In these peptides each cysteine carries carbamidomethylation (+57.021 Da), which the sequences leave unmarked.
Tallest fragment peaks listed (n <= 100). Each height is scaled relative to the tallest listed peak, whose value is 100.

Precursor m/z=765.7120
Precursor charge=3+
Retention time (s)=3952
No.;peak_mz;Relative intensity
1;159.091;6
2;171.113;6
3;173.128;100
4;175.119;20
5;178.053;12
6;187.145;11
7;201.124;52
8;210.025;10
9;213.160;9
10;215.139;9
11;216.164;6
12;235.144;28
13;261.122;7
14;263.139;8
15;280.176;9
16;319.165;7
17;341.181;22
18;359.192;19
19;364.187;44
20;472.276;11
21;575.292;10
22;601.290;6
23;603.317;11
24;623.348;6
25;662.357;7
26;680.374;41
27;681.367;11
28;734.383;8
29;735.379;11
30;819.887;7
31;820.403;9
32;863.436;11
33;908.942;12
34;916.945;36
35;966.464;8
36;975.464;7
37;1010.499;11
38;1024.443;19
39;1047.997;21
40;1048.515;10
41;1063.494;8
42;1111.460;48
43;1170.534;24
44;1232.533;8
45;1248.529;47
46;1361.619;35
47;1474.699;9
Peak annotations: 175.119 -> y_1, 1024.443 -> y_9, 1111.460 -> y_10, 1248.529 -> y_11, 1361.619 -> y_12, 1474.699 -> y_13, 916.945 -> y_17(2+), 201.124 -> b_2, 364.187 -> b_3, 603.317 -> b_6-18, 173.128 -> a_2, 213.160 -> internal VI, 235.144 -> internal YV-28, 263.139 -> internal YV, 359.192 -> internal VSAT
Plausible peptides: {"SLYVSATVILHSGSDM[+31.9898]VQAER": "40%"}

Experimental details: The sample originates from Homo sapiens. Sample conditions: material: depleted plasma; treatment: adalimumab; clinical group: axial spondyloarthritis, non-responder. Enzyme used for proteolysis: trypsin. The mass spectrometer used for acquisition was Q Exactive HF.